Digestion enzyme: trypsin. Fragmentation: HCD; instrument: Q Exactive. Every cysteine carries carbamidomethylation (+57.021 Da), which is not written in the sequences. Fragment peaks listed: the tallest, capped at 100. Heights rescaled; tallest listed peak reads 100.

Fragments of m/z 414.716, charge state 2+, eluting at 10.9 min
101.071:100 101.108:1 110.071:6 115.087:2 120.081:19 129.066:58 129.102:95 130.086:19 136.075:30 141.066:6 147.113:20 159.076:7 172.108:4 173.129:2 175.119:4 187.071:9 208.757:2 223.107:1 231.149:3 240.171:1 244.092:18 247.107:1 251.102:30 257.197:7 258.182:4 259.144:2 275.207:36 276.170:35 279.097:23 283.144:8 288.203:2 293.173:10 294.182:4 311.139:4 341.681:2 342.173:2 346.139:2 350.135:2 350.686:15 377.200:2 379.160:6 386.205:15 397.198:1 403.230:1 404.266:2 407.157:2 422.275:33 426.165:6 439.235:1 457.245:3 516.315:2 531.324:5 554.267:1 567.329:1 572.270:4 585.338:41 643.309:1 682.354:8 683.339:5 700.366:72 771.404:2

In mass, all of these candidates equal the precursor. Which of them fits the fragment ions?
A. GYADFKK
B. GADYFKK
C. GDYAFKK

B, sequence GADYFKK. Counting the matched b and y ions gives 6 for A, 12 for B and 6 for C.

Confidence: near certain
Peaks accounted for:
147.113 y1
275.207 y2
422.275 y3
585.338 y4
293.173 y4^2+
700.366 y5
350.686 y5^2+
771.404 y6
386.205 y6^2+
129.066 b2
244.092 b3
407.157 b4
129.102 y1-H2O
130.086 y1-NH3
257.197 y2-H2O
258.182 y2-NH3
404.266 y3-H2O
567.329 y4-H2O
682.354 y5-H2O
683.339 y5-NH3
341.681 y5-H2O^2+
342.173 y5-NH3^2+
377.200 y6-H2O^2+
101.071 a2
379.160 a4
159.076 internal-AD-CO
187.071 internal-AD
251.102 internal-DY-CO
276.170 internal-FK
279.097 internal-DY
283.144 internal-YF-CO
311.139 internal-YF
350.135 internal-ADY
426.165 internal-DYF
439.235 internal-YFK
101.108 immonium K
120.081 immonium F
136.075 immonium Y